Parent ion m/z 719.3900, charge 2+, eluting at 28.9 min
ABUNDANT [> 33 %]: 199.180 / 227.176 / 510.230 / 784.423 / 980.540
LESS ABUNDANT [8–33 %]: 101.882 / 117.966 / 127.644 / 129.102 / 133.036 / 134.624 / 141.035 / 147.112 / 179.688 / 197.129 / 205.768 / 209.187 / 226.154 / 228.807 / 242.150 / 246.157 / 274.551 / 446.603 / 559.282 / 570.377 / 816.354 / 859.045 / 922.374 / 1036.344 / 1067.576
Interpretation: AAVESPVPKPSEAR 90%
Formula: C62H104N18O21; Calculated monoisotopic mass: 1436.7623 Da; Matched intensity: 27%; Bond coverage: 6 of 13
Explained peaks:
* 246.157 = y2
* 559.282 = y5
* 784.423 = y7
* 980.540 = y9
* 1067.576 = y10
* 242.150 = b3

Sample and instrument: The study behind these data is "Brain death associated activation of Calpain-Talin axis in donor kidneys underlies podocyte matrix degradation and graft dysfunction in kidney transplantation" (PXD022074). Species of origin: Homo sapiens. Recorded for this sample: run type: fraction series; material: kidney cortex biopsy, pooled; fraction: gel slice 13. Protease: trypsin. Mass spectrometer used: Q Exactive HF.